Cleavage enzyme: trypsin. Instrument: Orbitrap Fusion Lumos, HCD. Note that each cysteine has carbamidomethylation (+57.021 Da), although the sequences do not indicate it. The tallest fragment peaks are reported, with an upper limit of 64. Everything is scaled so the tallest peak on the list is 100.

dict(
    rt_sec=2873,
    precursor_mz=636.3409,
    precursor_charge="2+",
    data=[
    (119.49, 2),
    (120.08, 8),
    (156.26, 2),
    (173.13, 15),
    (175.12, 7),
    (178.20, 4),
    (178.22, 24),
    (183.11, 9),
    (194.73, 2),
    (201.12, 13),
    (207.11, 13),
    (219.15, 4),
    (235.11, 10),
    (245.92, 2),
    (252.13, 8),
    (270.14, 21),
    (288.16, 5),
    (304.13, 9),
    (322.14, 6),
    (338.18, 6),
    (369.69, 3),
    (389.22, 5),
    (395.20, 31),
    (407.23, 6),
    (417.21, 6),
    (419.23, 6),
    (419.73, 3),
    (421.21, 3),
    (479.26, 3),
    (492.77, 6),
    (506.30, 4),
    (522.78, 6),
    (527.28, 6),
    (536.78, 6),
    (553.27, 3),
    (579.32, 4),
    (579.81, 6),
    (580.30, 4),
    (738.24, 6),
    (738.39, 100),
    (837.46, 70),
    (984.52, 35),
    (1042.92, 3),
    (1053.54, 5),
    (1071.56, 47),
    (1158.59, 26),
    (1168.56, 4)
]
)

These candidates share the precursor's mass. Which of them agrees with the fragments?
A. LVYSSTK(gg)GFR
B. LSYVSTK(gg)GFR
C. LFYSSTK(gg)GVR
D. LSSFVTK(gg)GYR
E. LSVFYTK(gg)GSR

Candidate D, LSSFVTK(gg)GYR.

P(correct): 99%
What each peak is:
| m/z | ion |
|---|---|
| 120.08 | F immonium |
| 173.13 | a2 |
| 175.12 | y1 |
| 183.11 | b2-H2O |
| 201.12 | b2 |
| 207.11 | int(SF-CO) |
| 235.11 | int(SF) |
| 270.14 | b3-H2O |
| 288.16 | b3 |
| 304.13 | int(SSF-H2O) |
| 322.14 | int(SSF) |
| 338.18 | y2 |
| 369.69 | y5^2 |
| 395.20 | y3 |
| 417.21 | b4-H2O |
| 419.23 | y6^2 |
| 492.77 | y7^2 |
| 527.28 | y8-H2O^2 |
| 738.39 | y5 |
| 837.46 | y6 |
| 984.52 | y7 |
| 1053.54 | y8-H2O |
| 1071.56 | y8 |
| 1158.59 | y9 |